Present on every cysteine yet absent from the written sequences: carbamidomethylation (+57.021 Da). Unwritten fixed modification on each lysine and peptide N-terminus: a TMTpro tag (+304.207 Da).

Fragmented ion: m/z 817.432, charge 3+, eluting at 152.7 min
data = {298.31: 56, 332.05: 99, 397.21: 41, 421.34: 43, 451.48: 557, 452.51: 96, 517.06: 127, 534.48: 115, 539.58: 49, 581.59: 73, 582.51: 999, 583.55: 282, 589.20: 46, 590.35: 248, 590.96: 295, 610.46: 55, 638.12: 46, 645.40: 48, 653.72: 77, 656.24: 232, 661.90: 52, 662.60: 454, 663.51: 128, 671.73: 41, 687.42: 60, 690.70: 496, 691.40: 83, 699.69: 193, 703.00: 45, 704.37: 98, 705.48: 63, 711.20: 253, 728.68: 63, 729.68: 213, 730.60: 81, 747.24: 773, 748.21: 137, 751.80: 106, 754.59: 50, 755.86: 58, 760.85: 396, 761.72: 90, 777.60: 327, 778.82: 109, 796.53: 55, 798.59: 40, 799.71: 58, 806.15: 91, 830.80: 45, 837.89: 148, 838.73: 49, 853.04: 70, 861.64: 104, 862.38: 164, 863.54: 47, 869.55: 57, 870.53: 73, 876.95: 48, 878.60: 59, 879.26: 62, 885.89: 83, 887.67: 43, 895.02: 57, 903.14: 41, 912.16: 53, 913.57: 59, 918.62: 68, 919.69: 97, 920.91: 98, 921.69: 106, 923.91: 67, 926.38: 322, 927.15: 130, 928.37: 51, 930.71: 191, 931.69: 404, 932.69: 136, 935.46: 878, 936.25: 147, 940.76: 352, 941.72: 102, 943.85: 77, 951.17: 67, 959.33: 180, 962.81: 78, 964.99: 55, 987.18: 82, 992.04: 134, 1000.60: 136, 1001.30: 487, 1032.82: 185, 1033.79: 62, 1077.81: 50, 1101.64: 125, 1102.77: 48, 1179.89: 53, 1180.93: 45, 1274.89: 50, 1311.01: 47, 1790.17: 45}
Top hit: IGEDAELFMSLYDPNK
Est. probability: 0.90
Elemental formula: C98[13C]14H174N20[15N]4O34S
Matched intensity: 35%
Cleavages seen: 10 of 15
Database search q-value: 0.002
Protein match: Dedicator of cytokinesis protein 2 (DOCK2, Q92608)
Residues: 234-249
Protein's organism: Homo sapiens
Neutral mass: 2449.274 Da
Fragment assignments: 332.05 is y3^2+; 451.48 is y1; 452.51 is y1 isotope; 517.06 is b7^2+; 581.59 is b8-H2O^2+; 590.35 is b8^2+; 656.24 is b9^2+; 662.60 is y3; 663.51 is y3 isotope; 690.70 is b10-H2O^2+; 699.69 is b10^2+; 747.24 is b11-H2O^2+; 777.60 is y4; 837.89 is b12^2+; 895.02 is b13^2+; 919.69 is b6; 940.76 is y5; 941.72 is y5 isotope; 943.85 is b14^2+; 1000.60 is b15^2+; 1032.82 is b7; 1033.79 is b7 isotope; 1179.89 is b8; 1180.93 is b8 isotope

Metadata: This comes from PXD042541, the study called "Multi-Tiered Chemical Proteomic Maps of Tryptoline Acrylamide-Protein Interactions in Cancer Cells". This one is from Homo sapiens. Sample details: strain: Ramos; material: cells. The protease used was trypsin. Spectra were acquired by CID fragmentation. Fragment tolerance: 0.5 m/z.